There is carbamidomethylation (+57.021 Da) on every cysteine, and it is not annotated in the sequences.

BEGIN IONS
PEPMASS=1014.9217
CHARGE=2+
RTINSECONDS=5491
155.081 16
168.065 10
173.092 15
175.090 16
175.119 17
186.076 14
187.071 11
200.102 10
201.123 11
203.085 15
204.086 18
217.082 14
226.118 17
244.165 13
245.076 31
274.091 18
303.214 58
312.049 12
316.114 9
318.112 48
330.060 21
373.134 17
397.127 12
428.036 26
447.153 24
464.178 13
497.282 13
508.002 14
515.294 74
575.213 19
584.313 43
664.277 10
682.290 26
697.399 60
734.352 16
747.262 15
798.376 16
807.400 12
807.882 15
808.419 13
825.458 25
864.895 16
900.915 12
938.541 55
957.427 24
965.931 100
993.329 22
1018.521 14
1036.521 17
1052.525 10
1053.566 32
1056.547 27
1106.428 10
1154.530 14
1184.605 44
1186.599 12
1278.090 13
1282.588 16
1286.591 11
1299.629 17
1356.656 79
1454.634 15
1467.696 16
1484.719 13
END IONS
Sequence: MADEQGDMDLQIS[Phospho]PDRK
Assignment confidence: 99%
Mods: phosphorylation on S13
Molecular formula: C78H130N23O34PS2
Theoretical neutral mass: 2027.8330 Da
Intensity explained: 66%
Stretches of unproven order: M1-A2, G6-D7, M8-D9, L10-I12, P14-D15, R16-K17
Ions assigned:
* 303.214 = y2
* 515.294 = y4
* 682.290 = y5
* 1036.521 = y8
* 1282.588 = y10
* 1454.634 = y12
* 203.085 = b2
* 318.112 = b3
* 447.153 = b4
* 575.213 = b5
* 747.262 = b7
* 993.329 = b9
* 497.282 = y4-H2O
* 584.313 = y5-H3PO4
* 664.277 = y5-H2O
* 697.399 = y6-H3PO4
* 825.458 = y7-H3PO4
* 938.541 = y8-H3PO4
* 1053.566 = y9-H3PO4
* 1184.605 = y10-H3PO4
* 1299.629 = y11-H3PO4
* 1356.656 = y12-H3PO4
* 1484.719 = y13-H3PO4
* 864.895 = y15-H3PO4^2
* 175.090 = a2
* 965.931 = precursor-H3PO4^2
* 187.071 = int(AD)
* 217.082 = int(DE-CO)
* 245.076 = int(DE)
* 316.114 = int(ADE)
* 373.134 = int(DEQ)

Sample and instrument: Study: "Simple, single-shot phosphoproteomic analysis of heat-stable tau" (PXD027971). Species listed for the study: Macaca mulatta and Rattus norvegicus. Proteins were digested with trypsin. Measurements were performed with Q Exactive as the instrument.